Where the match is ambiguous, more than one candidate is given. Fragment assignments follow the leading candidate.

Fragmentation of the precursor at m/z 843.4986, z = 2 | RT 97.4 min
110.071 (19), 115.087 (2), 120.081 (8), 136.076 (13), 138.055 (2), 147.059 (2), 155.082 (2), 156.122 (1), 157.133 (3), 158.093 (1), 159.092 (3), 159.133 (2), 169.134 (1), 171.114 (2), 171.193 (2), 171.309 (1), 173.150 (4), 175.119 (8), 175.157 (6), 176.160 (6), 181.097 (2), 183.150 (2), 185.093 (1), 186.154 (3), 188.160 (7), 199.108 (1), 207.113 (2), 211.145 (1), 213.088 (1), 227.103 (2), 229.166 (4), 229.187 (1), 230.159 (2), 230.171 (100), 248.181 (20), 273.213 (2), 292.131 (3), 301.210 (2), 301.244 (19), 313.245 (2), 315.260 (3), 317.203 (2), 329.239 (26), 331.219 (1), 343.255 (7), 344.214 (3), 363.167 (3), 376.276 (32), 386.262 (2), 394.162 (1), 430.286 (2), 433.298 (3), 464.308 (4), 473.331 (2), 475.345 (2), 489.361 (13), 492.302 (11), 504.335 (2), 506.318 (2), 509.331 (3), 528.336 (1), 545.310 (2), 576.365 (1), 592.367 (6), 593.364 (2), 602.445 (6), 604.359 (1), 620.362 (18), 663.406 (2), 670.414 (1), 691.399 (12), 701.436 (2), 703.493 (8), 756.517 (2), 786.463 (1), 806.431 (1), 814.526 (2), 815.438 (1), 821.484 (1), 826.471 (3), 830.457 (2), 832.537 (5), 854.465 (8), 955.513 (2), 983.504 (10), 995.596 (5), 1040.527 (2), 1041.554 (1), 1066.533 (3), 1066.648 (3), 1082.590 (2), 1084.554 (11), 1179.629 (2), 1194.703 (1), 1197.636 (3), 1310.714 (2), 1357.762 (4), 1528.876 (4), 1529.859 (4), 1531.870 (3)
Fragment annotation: 136.076 is immonium Y, 230.171 is whole tag, 292.131 is internal-YQ, 301.244 is a1+, 329.239 is b1+, 363.167 is internal-YQA, 376.276 is y1+, 394.162 is internal-YET, 464.308 is a2+, 489.361 is y2+, 492.302 is b2+, 592.367 is a3+, 602.445 is y3+, 620.362 is b3+, 663.406 is a4+, 691.399 is b4+, 703.493 is y4+, 814.526 is y5-H2O+, 826.471 is a5+, 832.537 is y5+, 854.465 is b5+, 955.513 is a6+, 983.504 is b6+, 995.596 is y6+, 1066.533 is b7-H2O+, 1084.554 is b7+, 1179.629 is b8-H2O+, 1194.703 is y8+, 1197.636 is b8+, 1310.714 is b9+, 1357.762 is y9+
ID: [TMT6plex]-VYQAYETILK[TMT6plex] - 0.99
Modifications: a TMT 6/10/11-plex tag on the N-terminus and a TMT 6/10/11-plex tag on K10
Formula: C74[13C]8H130N14[15N]2O21
Calculated monoisotopic mass: 1684.9806 Da
Error: +1.2 ppm
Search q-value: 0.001
Protein match: AP-1 complex subunit beta-1 (AP1B1, Q10567)
Location: 939-948
Species: Homo sapiens
Observed mass: 1684.983 Da
Specificity: one end was not made by the enzyme
Stretches of unproven order: none

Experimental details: The sample was sourced from Homo sapiens. Protein cleavage by trypsin. The measurements used LTQ Orbitrap as the mass spectrometer and HCD for fragmentation.